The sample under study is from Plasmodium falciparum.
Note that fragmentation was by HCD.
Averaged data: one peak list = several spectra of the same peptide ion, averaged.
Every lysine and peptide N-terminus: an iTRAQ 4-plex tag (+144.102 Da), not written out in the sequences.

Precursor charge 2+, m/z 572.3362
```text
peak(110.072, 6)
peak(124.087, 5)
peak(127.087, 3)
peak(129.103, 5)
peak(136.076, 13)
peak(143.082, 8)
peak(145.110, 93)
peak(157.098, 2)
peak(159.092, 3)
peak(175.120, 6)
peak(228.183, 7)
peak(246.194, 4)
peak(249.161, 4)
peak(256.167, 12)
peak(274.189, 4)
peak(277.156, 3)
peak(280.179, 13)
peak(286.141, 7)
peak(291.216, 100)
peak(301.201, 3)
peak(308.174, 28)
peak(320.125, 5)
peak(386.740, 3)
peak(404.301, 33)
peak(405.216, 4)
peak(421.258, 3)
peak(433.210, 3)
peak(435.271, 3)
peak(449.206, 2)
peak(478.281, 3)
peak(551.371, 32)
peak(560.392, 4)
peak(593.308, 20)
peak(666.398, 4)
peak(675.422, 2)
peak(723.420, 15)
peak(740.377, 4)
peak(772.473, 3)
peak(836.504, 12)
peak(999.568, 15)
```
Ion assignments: 291.216 = y1 +K | 404.301 = y2 +L | 551.371 = y3 +F | 666.398 = y4 +D | 723.420 = y5 +G | 836.504 = y6 +L | 308.174 = b1 +Y | 421.258 = b2 +L | 478.281 = b3 +G | 593.308 = b4 +D | 740.377 = b5 +F | 274.189 = y1-NH3 | 280.179 = a1 | 286.141 = int(LGD) | 320.125 = int(GDF) | 433.210 = int(LGDF) | 136.076 = immonium Y | 145.110 = intact tag
Likeliest peptide: YLGDFLK
Certainty: 0.99
PTMs: only the fixed ones
Calculated monoisotopic mass: 1142.6579 Da
Intensity explained: 79%
Bonds covered: 6 of 6